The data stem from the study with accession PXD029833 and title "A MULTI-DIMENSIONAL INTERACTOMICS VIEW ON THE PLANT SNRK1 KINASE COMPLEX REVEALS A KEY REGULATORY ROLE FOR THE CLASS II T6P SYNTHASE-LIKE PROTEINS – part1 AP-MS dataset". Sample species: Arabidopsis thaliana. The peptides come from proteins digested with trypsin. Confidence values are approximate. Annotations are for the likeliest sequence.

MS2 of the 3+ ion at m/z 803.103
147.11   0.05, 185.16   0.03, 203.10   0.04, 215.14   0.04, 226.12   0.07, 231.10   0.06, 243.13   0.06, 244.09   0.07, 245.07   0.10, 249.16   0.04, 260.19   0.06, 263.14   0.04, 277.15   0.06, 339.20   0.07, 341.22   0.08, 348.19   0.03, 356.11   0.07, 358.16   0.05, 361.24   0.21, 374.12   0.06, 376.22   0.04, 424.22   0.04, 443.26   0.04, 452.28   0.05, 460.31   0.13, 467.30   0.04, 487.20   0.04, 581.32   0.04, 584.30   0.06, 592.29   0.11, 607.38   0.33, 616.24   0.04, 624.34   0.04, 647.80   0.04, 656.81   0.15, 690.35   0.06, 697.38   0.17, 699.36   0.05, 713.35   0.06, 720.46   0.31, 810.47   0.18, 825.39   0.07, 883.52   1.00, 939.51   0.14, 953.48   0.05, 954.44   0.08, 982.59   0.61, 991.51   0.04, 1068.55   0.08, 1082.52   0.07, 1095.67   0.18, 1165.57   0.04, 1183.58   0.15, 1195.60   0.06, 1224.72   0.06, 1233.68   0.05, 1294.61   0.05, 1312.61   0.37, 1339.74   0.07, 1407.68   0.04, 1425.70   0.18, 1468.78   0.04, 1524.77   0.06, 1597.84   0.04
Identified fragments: y1 +K = 147.11, y2 +L = 260.19, y3 +T = 361.24, y4 +V = 460.31, y5 +F = 607.38, y6 +L = 720.46, y7 +Y = 883.52, y8 +V = 982.59, y9 +L = 1095.67, y10 +E = 1224.72, y11 +D = 1339.74, y12 +E = 1468.78, b2 +TE = 231.10, b5 +KPQ = 584.30, b6 +L = 697.38, b7 +L = 810.47, b8 +E = 939.51, b9 +E = 1068.55, b10 +D = 1183.58, b10^2 = 592.29, b11 +E = 1312.61, b11^2 = 656.81, b12 +L = 1425.70, b12^2 = 713.35, b13 +V = 1524.77, b10-H2O = 1165.57, b11-H2O = 1294.61, b11-H2O^2 = 647.80, b12-H2O = 1407.68, a2 = 203.10, int. TL = 215.14, int. PQ = 226.12, int. LE = 243.13, int. ED = 245.07, int. YL-CO = 249.16, int. VY = 263.14, int. YL = 277.15, int. PQL = 339.20, int. FVT = 348.19, int. EED-H2O = 356.11, int. DEL = 358.16, int. EED = 374.12, int. LVY = 376.22, int. YLF = 424.22, int. PQLL = 452.28, int. KPQL = 467.30, int. LEED = 487.20, int. PQLLE = 581.32
Potential peptides:
* TEKPQLLEEDELVYLFVTLK	99%
PTMs: none
Chemical formula: C112H179N23O35
Explained intensity: 88%
Backbone bonds with an ion: 16 of 19
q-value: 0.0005
Order not shown by the fragments: T1-E2, K3-Q5